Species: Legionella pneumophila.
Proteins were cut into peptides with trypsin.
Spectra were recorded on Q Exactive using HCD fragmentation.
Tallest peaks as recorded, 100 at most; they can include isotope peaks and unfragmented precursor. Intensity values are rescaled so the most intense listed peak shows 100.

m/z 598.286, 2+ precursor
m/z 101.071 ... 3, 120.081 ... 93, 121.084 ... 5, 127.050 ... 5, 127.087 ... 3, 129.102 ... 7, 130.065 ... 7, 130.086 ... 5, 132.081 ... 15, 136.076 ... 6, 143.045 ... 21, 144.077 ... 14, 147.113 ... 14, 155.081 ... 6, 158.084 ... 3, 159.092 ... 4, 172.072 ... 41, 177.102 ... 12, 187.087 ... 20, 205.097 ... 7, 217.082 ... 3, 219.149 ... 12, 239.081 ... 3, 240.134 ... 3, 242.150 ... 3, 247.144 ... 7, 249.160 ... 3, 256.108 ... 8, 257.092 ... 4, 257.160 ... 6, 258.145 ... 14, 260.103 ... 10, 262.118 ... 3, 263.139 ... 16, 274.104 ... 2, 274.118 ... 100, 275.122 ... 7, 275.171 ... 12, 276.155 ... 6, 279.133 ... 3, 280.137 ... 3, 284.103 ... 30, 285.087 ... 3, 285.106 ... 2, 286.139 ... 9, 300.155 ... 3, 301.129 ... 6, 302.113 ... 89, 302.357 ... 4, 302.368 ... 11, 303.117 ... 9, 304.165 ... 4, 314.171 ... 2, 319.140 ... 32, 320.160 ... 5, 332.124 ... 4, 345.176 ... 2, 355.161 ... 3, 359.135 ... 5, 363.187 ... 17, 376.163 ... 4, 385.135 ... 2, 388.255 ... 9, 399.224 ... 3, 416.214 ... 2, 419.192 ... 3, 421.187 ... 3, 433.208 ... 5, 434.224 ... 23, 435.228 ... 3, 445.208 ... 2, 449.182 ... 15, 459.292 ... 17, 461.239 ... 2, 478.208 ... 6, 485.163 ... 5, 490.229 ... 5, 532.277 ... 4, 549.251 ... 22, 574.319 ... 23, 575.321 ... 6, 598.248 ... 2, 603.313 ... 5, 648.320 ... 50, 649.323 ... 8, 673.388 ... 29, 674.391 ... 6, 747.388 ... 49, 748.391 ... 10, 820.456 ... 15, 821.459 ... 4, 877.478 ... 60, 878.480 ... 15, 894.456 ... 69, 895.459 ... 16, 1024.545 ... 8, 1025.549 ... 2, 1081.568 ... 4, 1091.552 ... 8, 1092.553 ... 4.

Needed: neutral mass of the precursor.
M = (m/z − 1.00728) × 2 = 1194.557 Da.

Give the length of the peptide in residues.
10 amino acid residues.

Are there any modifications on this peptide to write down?
None to report.

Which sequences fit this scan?
- DWFVVDASEK 99%

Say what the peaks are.
274.118 a2 | 120.081 Imm-F | 302.113 b2 | 894.456 y8 | 648.320 y6 | 747.388 y7 | 284.103 b2-H2O | 434.224 y4 | 549.251 y5 | 363.187 y3 | 895.459 y8 iso1 | 449.182 b3 | 147.113 y1 | 258.145 y2-H2O | 219.149 int(FV-CO) | 748.391 y7 iso1 | 303.117 b2 iso1 | 286.139 int(VDA) | 649.323 y6 iso1 | 129.102 y1-H2O | 247.144 int(FV) | 275.122 a2 iso1 | 276.155 y2 | 121.084 Imm-F iso1 | 130.086 y1-NH3 | 159.092 Imm-W | 421.187 a3 | 435.228 y4 iso1 | 217.082 int(SE) | 314.171 int(VVD) | 285.106 b2-H2O iso1 | 345.176 y3-H2O | 461.239 int(FVVD) | 416.214 y4-H2O | 274.104 int(DAS)

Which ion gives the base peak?
The ion a2 accounts for m/z 274.118: the first 2 residues (DW), charge 1+, minus CO.

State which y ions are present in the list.
y1, y2, y3, y4, y5, y6, y7 and y8.

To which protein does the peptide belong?
Large ribosomal subunit protein uL13 (rplM, Q5ZS12), residues 14 to 23.

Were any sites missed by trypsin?
None were missed.